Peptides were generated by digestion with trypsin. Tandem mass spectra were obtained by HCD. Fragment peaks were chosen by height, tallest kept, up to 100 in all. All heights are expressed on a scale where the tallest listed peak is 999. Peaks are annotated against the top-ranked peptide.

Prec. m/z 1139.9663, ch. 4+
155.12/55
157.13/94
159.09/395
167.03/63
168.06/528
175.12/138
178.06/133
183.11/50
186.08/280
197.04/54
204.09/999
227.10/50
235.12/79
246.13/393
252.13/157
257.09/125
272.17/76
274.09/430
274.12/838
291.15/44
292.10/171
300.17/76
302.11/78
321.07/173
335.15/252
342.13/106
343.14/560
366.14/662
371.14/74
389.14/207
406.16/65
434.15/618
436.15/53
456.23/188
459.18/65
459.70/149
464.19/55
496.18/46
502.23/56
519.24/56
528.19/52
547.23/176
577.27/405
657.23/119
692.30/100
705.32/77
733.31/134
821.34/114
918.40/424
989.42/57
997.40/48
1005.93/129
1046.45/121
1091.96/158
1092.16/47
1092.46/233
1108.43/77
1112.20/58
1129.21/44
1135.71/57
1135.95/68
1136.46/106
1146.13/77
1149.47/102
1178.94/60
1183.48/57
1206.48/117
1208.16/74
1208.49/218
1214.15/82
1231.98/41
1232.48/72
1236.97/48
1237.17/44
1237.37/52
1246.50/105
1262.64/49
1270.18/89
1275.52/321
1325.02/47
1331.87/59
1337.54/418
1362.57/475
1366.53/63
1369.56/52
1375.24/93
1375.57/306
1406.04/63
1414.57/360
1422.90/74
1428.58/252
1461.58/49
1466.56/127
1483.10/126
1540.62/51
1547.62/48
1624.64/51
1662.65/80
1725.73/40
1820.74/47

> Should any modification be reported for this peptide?
Yes. Present: carbamidomethylation on C2, carbamidomethylation on C3, carbamidomethylation on C30 and carbamidomethylation on C38.

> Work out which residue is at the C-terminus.
R = arginine.

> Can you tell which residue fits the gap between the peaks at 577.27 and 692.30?
Peak-to-peak difference 115.03; matches aspartate (D), residue mass 115.03.

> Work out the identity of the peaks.
imm. W = 159.09, y1 = 175.12, int. PE = 227.10, int. HP = 235.12, a2 = 246.13, int. LW-CO = 272.17, b2 = 274.12, int. LW = 300.17, int. DW = 302.11, int. C[+57.0215]C[+57.0215] = 321.07, y2 = 335.15, int. PED = 342.13, int. WSD-H2O = 371.14, int. WSD = 389.14, a3 = 406.16, b3 = 434.15, y7++ = 459.70, y3 = 464.19, int. NEDH = 496.18, int. LWSD = 502.23, a4 = 519.24, b4 = 547.23, y4 = 577.27, y5 = 692.30, a5 = 705.32, b5 = 733.31, y6 = 821.34, y7 = 918.40, y8 = 989.42, y17++ = 1005.93, y9 = 1046.45, y19++ = 1091.96, y19++ iso1 = 1092.46, y30+++ = 1108.43, parent-NH3++++ = 1135.71, parent-NH3++++ iso1 = 1135.95, y31+++ = 1146.13, y20++ = 1149.47, y10 = 1206.48, y32+++ = 1208.16, y32+++ iso1 = 1208.49, y33+++ = 1246.50, y34+++ = 1275.52, y35+++ = 1337.54, y12 = 1362.57, y36+++ = 1375.24, y36+++ iso1 = 1375.57, y26-NH3++ = 1406.04, y26++ = 1414.57, y37+++ = 1428.58, b38+++ = 1461.58, y27++ = 1483.10, b26++ = 1540.62, y15 = 1725.73

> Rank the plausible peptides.
LC[+57.0215]C[+57.0215]LWSDWINEDHPSSGSDDGDRETFDGVC[+57.0215]GAPEDIEC[+57.0215]R - 99%